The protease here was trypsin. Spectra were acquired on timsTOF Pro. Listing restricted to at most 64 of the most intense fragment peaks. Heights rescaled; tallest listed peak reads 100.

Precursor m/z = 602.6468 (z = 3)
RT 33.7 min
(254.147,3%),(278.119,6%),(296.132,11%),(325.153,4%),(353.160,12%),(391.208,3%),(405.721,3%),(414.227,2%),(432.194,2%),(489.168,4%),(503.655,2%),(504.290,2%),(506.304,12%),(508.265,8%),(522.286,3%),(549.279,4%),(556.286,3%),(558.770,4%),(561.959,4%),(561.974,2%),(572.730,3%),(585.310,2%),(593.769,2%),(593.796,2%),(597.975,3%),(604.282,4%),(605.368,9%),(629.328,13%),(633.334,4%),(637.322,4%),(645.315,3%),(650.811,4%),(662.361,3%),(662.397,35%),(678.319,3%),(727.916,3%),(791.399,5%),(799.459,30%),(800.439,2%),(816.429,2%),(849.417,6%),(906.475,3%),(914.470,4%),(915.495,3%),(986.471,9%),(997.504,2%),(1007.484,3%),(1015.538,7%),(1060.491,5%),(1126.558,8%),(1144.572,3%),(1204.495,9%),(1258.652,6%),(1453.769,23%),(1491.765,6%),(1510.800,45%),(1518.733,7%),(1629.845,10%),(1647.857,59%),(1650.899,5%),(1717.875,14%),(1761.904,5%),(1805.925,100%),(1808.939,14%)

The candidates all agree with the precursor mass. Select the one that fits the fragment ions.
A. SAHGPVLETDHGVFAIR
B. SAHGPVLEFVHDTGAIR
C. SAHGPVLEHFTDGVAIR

Pick A, SAHGPVLETDHGVFAIR. How many b and y ions match? 20 for A, 14 for B and 13 for C.

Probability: 99%
Fragment ions: 1805.925 [p], 1647.857 [y15], 1510.800 [y14], 662.397 [y6], 799.459 [y7], 1453.769 [y13], 629.328 [y11++], 353.160 [b4], 506.304 [y4], 296.132 [b3], 1629.845 [y15-H2O], 605.368 [y5], 1126.558 [y10-H2O], 508.265 [y9++], 1015.538 [y9], 1518.733 [b15], 791.399 [b8], 549.279 [b6], 650.811 [b13++], 914.470 [y8], 1144.572 [y10], 254.147 [GPV internal], 1007.484 [b10], 662.361 [b7], 391.208 [HGPV internal], 997.504 [y9-H2O], 432.194 [b5-H2O]